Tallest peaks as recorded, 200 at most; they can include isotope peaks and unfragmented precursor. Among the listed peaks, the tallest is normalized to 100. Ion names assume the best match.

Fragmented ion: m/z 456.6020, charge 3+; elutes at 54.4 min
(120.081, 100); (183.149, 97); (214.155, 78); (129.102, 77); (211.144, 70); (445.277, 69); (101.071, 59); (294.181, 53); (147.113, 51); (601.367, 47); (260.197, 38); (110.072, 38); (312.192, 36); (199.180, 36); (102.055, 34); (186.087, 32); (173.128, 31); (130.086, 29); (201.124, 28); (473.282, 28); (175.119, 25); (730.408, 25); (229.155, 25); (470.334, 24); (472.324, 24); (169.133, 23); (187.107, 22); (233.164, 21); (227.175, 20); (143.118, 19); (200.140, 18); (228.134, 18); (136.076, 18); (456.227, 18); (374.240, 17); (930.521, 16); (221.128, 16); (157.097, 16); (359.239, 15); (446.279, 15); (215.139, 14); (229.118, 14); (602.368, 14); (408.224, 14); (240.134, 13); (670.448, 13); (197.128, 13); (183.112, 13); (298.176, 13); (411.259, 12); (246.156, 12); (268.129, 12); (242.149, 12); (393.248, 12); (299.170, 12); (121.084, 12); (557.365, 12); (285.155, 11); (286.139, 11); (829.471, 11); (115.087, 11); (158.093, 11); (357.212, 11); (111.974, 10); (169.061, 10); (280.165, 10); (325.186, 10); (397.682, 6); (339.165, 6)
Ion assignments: {"102.055": "immonium E", "129.102": "y1-H2O", "130.086": "y1-NH3", "147.113": "y1", "200.140": "a3", "228.134": "b3", "260.197": "y2", "268.129": "internal VEG-H2O", "285.155": "internal VAN", "286.139": "internal VEG", "294.181": "internal PLT-H2O", "299.170": "internal ANI", "312.192": "internal PLT", "325.186": "b4", "357.212": "y3-NH3", "374.240": "y3", "411.259": "internal PLTV", "445.277": "y4", "446.279": "y4 M+1", "601.367": "y6", "602.368": "y6 M+1", "730.408": "y7", "829.471": "y8", "930.521": "y9"}
Call: GGIPLTVEGVANIK
Confidence: 0.99
Calculated monoisotopic mass: 1366.7820 Da
Precursor mass error: +1.6 ppm
Explained intensity: 37%
Bond coverage: 10 of 13
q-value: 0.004
Protein match: Band 7 protein (SEA0027, Q54704)
Position in protein: 91-104
Organism: Synechococcus elongatus
Measured neutral mass: 1366.784 Da
Order not fixed by the main ion series: G1-I3, G9-V10

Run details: Material from Synechococcus elongatus PCC 7942 = FACHB-805 was analysed. The sample: strain: PCC 7942; material: isolated thylakoid membranes; genotype: wild type; medium: BG11; treatment: growth light (40 µmol photons m-2 s-1); time: 14 days. The digestion used trypsin. Recorded on Q Exactive.